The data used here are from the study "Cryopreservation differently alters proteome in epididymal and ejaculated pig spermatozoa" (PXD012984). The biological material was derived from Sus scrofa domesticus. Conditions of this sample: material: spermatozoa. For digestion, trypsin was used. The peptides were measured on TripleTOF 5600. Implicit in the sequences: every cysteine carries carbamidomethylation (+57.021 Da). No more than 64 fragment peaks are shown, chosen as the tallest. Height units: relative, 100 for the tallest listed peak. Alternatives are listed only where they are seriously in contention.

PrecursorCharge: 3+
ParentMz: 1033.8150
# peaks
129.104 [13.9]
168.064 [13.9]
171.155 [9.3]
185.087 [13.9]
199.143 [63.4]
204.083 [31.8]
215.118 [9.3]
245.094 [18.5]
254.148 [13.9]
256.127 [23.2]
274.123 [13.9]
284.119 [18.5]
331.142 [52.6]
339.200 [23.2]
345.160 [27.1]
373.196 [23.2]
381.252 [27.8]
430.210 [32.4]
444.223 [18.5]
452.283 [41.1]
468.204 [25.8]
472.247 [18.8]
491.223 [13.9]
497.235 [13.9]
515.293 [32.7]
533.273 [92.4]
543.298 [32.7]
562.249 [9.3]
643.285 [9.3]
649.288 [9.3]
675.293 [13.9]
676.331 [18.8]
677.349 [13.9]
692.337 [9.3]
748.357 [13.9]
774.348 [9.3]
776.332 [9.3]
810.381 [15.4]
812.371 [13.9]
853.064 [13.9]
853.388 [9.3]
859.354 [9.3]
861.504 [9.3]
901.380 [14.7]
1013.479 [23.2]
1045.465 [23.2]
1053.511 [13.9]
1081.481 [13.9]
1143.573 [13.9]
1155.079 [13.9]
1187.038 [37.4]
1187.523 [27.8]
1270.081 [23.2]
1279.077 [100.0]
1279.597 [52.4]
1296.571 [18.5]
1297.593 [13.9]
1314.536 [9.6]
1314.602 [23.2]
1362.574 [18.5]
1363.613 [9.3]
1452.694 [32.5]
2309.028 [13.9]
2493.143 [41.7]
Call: VVICAPSPDAPM[+15.9949]FVM[+15.9949]GVNEKDYNPGTMK (strong)
Modified residues: oxidation on M12 and oxidation on M15
Theoretical neutral mass: 3098.4221 Da
Mass error: +0.3 ppm
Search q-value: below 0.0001
Fragment annotation:
| m/z | ion |
|---|---|
| 533.27 | y(5) |
| 810.38 | y(7) |
| 1053.51 | y(9) |
| 1296.57 | y(11) |
| 1452.69 | y(13) |
| 1045.47 | y(18)^2 |
| 1187.04 | y(21)^2 |
| 1279.08 | y(23)^2 |
| 1314.60 | y(24)^2 |
| 199.14 | b(2) |
| 543.30 | b(5) |
| 129.10 | y(1)-H2O |
| 1013.48 | y(18)-CH4SO^2 |
| 2493.14 | y(23)-CH4SO |
| 1270.08 | y(23)-H2O^2 |
| 345.16 | int. ICA |